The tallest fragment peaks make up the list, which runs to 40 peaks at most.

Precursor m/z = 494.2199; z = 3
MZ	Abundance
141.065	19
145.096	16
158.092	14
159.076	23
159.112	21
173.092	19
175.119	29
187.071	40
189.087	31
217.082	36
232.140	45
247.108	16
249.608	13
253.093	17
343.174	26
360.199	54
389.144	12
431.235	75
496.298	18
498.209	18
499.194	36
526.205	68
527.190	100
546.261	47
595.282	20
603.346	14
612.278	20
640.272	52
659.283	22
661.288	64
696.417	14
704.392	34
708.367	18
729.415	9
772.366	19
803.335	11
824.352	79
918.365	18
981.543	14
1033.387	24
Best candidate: QYDHIYDDAQGR
Confidence in the match: 0.99
Elemental formula: C63H89N19O23; Theoretical neutral mass: 1479.6379 Da; Precursor error: +0.0 ppm; Bond coverage: 7 of 11; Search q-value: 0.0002; Protein's organism: Caenorhabditis elegans; Order taken from the database: Q1-I5
Fragment matches: 527.190 b4-NH3, 824.352 y7, 431.235 y4, 526.205 b4-H2O, 661.288 y6, 360.199 y3, 640.272 b5-NH3, 546.261 y5, 232.140 y2, 187.071 internal DA, 175.119 y1, 343.174 y3-NH3, 1033.387 b8-NH3, 159.076 internal DA-CO, 918.365 b7-NH3, 253.093 internal DH, 158.092 y1-NH3, 389.144 b3-H2O, 803.335 b6-NH3

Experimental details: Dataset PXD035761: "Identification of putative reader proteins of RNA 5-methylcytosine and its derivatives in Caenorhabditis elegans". Derived from Caenorhabditis elegans. Recorded for this sample: material: whole worm lysate, RNA bait pulldown; time: gravid adult; medium: NGM plates with E. coli HB101. The peptides come from proteins digested with trypsin. The instrument was Q Exactive. Where isotope peaks gave a fragment's charge, it was converted to its singly charged m/z.